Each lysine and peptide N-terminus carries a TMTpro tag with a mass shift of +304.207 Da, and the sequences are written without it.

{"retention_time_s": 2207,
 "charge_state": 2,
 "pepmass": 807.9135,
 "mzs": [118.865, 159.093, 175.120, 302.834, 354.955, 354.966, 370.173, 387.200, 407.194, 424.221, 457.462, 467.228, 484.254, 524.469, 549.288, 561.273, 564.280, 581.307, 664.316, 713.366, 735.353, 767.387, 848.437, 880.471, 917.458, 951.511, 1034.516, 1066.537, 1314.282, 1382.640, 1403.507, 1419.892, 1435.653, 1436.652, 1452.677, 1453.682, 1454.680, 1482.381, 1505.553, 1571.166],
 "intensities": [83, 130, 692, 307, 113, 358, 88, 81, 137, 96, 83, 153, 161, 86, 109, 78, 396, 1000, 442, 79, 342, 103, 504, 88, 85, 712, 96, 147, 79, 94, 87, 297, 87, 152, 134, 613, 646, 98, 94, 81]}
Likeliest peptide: EDDALWPPPDR (confidence 0.99)
Modifications: only the fixed ones | Formula: C66[13C]7H108N16[15N]2O23 | Mass error: +7.1 ppm | Intensity explained: 58% | Bonds covered: 8 of 10 | Neutral mass: 1613.812 Da
What each peak is: 581.307 (y5), 951.511 (y8), 175.120 (y1), 848.437 (b5), 664.316 (b3), 564.280 (y5-NH3), 735.353 (b4), 484.254 (y4), 467.228 (y4-NH3), 1066.537 (y9), 407.194 (int. PPPD), 159.093 (imm W), 549.288 (b2), 767.387 (y6), 1034.516 (b6), 370.173 (y3-NH3), 880.471 (y7), 387.200 (y3)

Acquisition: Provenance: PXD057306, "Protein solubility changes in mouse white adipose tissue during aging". Derived from Mus musculus. The study examines how protein solubility (the insoluble proteome) changes in mouse white adipose tissue with aging. Soluble and insoluble tissue fractions were labeled with 18-plex TMT, pooled into one mix, and analyzed as a series of basic pH reverse phase fractions. Conditions of this sample: run type: fraction series; material: white adipose tissue; fraction: basic pH reverse phase fraction 12. Enzymatic digestion was performed using trypsin. For these measurements the instrument was Q Exactive HF and fragmentation was done by HCD.